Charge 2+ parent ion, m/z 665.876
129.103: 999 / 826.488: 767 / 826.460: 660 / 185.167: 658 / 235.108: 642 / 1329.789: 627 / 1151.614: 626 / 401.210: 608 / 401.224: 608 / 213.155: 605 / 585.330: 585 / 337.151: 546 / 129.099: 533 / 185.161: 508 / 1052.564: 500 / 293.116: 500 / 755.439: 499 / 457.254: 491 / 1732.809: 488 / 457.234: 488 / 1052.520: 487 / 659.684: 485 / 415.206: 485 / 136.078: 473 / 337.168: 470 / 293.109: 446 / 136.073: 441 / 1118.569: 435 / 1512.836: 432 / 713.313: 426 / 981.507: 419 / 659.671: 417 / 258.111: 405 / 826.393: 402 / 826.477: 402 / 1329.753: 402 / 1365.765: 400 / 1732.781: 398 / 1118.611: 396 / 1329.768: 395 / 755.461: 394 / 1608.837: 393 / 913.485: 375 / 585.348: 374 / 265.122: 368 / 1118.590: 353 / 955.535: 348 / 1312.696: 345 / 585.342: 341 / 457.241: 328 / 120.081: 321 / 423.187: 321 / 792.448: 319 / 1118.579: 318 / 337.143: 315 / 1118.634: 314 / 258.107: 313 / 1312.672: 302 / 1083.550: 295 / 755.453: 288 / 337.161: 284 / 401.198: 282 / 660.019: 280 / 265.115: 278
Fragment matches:
136.078: immonium Y
185.167: a2
213.155: b2
457.241: y4
585.330: y5
755.439: y7
826.477: y8
955.535: y9
1118.579: y10
Peptide call: LVYEAGLKPNNL [probable, 90%]
PTMs: none; Backbone bonds with an ion: 6 of 11; Protein's organism: Bos taurus; Precursor neutral mass: 1329.737 Da; Residues whose order the peaks leave open: L1-V2, G6-L7, P9-L12

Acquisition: Taxonomy: Homo sapiens. Sample details: run type: fraction series; strain: IHW09075; material: HLA-homozygous B lymphoblastoid cells; medium: RPMI with 15% fetal bovine serum and sodium pyruvate; extract: HLA-DQ-bound peptides (SPVL3 antibody affinity eluate); fraction: RP-HPLC fraction 21. No digest: the peptides were measured without adding a protease. The mass spectrometer used for acquisition was TripleTOF 5600.